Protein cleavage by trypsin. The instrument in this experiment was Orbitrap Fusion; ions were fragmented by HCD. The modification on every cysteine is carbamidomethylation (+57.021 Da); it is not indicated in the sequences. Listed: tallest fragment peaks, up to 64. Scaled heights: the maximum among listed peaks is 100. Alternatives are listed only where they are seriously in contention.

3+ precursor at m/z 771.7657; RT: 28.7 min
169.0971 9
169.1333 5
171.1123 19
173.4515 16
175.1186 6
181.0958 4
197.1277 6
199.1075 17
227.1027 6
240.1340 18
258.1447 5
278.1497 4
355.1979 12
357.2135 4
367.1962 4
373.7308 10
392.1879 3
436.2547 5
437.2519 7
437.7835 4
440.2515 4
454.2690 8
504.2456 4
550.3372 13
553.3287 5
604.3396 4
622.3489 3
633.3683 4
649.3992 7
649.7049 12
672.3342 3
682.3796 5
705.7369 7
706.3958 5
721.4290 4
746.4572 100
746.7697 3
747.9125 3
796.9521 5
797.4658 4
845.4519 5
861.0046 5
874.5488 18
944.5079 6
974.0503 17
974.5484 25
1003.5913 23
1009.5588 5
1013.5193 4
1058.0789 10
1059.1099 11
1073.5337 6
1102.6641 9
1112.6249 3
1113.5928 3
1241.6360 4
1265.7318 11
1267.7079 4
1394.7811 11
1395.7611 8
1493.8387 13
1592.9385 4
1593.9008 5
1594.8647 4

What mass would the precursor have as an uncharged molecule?
Result 2312.275 Da; calc: (m/z − 1.00728) × 3.

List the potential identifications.
PTPAPEKVVEYVEKPVIVYR
ID confidence: near certain
Could also be: none close

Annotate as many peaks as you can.
746.4572 = y6 | 974.5484 = y16++ 13C | 1003.5913 = y8 | 171.1123 = a2 | 240.1340 = int(EK-H2O) | 874.5488 = y7 | 199.1075 = b2 | 974.0503 = y16++ | 550.3372 = y4 | 1493.8387 = y12 | 355.1979 = int(PEK) | 1265.7318 = y10 | 1394.7811 = y11 | 1058.0789 = y18++ | 373.7308 = y6++ | 1102.6641 = y9 | 169.0971 = int(PA) | 454.2690 = int(PEKV) | 705.7369 = y18+++ | 437.2519 = y3 | 649.3992 = y5 | 197.1277 = int(PV) | 227.1027 = int(PE) | 175.1186 = y1 | 796.9521 = y13++ | 169.1333 = int(PV-CO) | 861.0046 = y14++ | 1009.5588 = y17++ | 258.1447 = int(EK) | 682.3796 = int(PEKVVE) | 367.1962 = b4 | 633.3683 = y10++ | 357.2135 = int(EKV) | 437.7835 = y7++ | 181.0958 = b2-H2O | 278.1497 = b3-H2O